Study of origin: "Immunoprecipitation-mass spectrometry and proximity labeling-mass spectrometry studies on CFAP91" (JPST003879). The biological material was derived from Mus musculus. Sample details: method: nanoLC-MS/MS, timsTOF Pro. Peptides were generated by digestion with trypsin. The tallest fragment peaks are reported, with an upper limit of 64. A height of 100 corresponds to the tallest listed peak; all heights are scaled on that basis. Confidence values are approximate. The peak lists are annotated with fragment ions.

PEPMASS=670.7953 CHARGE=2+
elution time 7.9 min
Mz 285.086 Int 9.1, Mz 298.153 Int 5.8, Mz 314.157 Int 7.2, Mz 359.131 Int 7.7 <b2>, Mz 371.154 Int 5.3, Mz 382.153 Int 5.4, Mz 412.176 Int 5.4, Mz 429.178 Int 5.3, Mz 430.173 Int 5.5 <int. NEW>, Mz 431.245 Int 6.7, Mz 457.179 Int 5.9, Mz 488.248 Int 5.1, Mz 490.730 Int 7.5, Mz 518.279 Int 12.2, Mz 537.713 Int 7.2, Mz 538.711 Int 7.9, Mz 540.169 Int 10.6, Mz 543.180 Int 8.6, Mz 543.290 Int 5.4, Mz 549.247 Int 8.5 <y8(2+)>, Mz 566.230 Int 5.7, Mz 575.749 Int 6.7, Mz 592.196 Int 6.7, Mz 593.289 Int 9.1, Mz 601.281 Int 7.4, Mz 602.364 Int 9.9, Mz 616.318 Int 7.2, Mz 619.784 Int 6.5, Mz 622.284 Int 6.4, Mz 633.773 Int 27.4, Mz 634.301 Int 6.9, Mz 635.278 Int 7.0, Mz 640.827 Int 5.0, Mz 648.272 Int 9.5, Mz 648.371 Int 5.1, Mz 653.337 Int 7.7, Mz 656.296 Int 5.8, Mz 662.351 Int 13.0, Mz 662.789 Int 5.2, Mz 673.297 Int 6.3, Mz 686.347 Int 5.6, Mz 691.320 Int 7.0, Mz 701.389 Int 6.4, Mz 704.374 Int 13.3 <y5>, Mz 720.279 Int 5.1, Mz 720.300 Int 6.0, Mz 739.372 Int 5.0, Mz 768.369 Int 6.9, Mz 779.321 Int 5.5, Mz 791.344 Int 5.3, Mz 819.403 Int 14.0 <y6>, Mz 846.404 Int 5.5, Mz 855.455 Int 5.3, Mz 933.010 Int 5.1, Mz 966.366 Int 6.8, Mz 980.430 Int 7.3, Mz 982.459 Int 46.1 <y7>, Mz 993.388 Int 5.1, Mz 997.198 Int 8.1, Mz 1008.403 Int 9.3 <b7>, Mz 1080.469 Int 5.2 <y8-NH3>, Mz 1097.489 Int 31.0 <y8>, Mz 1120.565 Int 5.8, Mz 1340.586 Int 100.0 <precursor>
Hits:
* (+57.02)-WDYDKNEWK | 0.85
Modifications: carbamidomethylation on the N-terminus
Elemental formula: C62H81N15O19
Share of listed intensity explained: 38%
Bond coverage: 5 of 8
Protein's organism: Mus musculus
Observed mass: 1339.576 Da
Stretches of unproven order: K5-E7, W8-K9